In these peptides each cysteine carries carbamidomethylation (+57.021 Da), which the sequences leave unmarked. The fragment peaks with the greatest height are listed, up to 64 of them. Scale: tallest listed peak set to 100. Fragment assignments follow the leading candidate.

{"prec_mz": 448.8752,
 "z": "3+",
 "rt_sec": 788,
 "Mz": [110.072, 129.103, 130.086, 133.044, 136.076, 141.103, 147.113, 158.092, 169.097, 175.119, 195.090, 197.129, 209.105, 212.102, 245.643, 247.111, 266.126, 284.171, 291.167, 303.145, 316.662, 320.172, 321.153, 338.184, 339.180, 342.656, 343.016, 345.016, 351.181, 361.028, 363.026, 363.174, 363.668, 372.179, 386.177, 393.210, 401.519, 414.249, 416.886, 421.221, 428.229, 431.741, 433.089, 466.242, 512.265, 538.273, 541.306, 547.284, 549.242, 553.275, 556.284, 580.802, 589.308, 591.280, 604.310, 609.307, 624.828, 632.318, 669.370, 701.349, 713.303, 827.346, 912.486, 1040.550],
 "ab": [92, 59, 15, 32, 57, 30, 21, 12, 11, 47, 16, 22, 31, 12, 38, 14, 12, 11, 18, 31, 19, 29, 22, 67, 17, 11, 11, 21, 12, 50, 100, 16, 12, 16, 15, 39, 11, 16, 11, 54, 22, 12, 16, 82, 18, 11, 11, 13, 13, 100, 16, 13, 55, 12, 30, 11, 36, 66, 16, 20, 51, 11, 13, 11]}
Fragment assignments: 175.119 is y1, 338.184 is y2, 466.242 is y3, 553.275 is y4, 713.303 is y5, 827.346 is y6, 591.280 is y9++, 320.172 is b2, 421.221 is b3, 632.318 is b5, 316.662 is b5++, 158.092 is y1-NH3, 321.153 is y2-NH3, 303.145 is b2-NH3, 133.044 is immonium C(cam), 136.076 is immonium Y
Sequences that fit: {"YRTPNCSQYR": 0.99}
Modified residues: only the fixed ones | Mass error: -0.2 ppm | Cleavages seen: 9 of 9 | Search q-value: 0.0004 | Protein: Serine protease inhibitor Kazal-type 2 (SPINK2, P20155) | Position in protein: 31-40 | Order taken from the database: none

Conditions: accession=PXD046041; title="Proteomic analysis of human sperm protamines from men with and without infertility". The origin of the sample is Homo sapiens. Hypotonic sperm lysis, reduction/alkylation, HCl acid extraction and TCA precipitation of protamines; SDS-PAGE protamine 1/2 bands digested with trypsin, chymotrypsin or elastase; nanoLC C18 30 min gradient, Orbitrap Fusion Lumos data-dependent MS/MS. Recorded for this sample: material: sperm; extract: acid-extracted protamines, gel bands of protamine 1 and 2. The proteins were cleaved with trypsin. The mass spectrometer used for acquisition was Orbitrap Fusion Lumos.